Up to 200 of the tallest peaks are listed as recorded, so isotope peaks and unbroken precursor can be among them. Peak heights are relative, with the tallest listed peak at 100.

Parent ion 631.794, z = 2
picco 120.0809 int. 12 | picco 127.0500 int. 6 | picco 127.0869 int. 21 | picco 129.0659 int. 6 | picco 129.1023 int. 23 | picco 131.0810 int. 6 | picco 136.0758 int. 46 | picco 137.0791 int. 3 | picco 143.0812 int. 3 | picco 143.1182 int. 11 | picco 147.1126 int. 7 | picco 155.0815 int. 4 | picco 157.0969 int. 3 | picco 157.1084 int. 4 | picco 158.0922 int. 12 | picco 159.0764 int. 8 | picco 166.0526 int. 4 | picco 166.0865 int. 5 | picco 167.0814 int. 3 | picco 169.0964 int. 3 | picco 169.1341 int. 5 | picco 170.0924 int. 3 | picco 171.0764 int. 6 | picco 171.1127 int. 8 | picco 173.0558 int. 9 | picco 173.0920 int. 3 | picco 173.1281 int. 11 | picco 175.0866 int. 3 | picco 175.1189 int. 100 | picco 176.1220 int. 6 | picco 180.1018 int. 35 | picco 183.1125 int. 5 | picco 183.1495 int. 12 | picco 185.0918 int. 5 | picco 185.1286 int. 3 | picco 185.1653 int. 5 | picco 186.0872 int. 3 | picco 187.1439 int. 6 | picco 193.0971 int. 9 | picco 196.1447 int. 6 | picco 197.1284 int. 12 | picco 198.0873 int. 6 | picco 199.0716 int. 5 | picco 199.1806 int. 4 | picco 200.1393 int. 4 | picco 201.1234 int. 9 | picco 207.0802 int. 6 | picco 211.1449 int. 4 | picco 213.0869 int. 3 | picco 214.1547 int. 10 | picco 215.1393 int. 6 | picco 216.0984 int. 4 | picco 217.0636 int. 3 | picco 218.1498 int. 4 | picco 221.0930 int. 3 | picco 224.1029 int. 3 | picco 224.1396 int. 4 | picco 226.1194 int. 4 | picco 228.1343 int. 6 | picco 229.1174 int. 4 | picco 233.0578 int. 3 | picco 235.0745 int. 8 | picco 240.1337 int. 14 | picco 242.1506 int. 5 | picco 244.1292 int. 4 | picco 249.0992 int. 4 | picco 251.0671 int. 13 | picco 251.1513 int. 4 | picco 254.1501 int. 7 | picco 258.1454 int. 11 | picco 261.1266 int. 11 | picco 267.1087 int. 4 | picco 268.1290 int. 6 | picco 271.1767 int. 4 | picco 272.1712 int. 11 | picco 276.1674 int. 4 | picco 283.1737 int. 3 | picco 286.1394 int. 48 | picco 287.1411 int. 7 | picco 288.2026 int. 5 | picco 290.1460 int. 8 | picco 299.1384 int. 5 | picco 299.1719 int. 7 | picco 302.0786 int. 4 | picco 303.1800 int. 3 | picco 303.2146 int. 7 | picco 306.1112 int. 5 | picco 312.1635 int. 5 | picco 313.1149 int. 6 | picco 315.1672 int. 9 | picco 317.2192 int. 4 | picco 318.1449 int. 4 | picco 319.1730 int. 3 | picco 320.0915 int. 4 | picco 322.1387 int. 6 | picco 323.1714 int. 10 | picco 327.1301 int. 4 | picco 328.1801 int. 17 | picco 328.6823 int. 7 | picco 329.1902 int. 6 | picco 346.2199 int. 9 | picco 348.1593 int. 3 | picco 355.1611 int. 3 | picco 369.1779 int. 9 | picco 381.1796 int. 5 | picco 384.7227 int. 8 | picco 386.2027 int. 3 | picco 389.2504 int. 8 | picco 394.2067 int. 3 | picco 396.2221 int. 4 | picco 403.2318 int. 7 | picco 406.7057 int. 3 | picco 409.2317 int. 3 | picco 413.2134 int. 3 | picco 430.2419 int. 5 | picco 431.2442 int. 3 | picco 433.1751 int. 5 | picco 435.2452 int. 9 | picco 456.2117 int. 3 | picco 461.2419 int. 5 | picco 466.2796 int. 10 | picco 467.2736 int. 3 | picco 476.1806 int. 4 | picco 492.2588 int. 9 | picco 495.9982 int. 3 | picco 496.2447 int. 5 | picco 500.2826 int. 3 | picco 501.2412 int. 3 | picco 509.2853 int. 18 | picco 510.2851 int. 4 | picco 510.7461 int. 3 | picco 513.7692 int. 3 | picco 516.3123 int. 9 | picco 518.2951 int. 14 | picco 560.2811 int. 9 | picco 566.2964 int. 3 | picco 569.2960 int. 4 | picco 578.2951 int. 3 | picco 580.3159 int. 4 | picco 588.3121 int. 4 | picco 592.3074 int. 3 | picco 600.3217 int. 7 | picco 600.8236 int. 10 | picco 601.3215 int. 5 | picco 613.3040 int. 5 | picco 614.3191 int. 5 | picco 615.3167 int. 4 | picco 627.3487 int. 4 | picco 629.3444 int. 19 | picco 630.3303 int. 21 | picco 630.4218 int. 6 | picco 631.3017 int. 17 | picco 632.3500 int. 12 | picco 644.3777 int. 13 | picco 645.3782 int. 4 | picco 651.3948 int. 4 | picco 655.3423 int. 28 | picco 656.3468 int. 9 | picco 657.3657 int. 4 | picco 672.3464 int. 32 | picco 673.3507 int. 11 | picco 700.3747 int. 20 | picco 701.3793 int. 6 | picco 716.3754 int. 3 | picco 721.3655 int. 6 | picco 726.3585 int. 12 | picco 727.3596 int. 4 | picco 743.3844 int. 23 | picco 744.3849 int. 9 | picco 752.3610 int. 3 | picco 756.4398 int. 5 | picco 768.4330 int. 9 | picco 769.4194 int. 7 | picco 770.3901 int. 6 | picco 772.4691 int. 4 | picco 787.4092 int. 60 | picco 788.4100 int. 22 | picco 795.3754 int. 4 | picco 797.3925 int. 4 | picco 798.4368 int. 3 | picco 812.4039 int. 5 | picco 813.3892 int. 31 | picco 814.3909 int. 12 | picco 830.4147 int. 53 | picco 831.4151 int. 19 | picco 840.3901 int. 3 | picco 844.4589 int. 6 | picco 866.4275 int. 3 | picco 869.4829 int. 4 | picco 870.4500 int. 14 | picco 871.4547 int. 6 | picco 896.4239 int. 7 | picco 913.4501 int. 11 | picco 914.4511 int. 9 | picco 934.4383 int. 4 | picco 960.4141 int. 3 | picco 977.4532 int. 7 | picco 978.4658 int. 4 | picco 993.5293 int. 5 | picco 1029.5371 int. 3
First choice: GDLM(+15.99)SAYYK(+43.01)R
Certainty: fairly confident
Other candidates: nothing close
Modified residues: oxidation on M4 and carbamylation on K9 | Chemical formula: C54H83N15O18S | Explained intensity: 33% | From protein: Proline iminopeptidase (PTSG_12122, F2U7N2) | Residues: 171-180 | Species: Salpingoeca rosetta | Observed mass: 1261.573 Da | Order taken from the database: G1-D2
Peaks accounted for: 175.1189 y1, 346.2199 y2, 509.2853 y3, 672.3464 y4, 743.3844 y5, 830.4147 y6, 977.4532 y7, 173.0558 b2, 286.1394 b3, 433.1751 b4, 157.1084 y1-H2O, 158.0922 y1-NH3, 329.1902 y2-NH3, 492.2588 y3-NH3, 726.3585 y5-NH3, 812.4039 y6-H2O, 813.3892 y6-NH3, 406.7057 y6-H2O++, 913.4501 y7-CH4SO, 268.1290 b3-H2O, 369.1779 b4-CH4SO, 456.2117 b5-CH4SO, 258.1454 a3, 306.1112 int. M(+15.99)SA, 322.1387 int. SAY, 348.1593 int. LM(+15.99)S, 136.0758 immonium Y, 137.0791 immonium Y isotope, 176.1220 y1 isotope, 287.1411 b3 isotope, 510.2851 y3 isotope, 673.3507 y4 isotope, 727.3596 y5-NH3 isotope, 744.3849 y5 isotope, 814.3909 y6-NH3 isotope, 831.4151 y6 isotope, 914.4511 y7-CH4SO isotope

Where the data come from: Proteins were subjected to digestion with trypsin.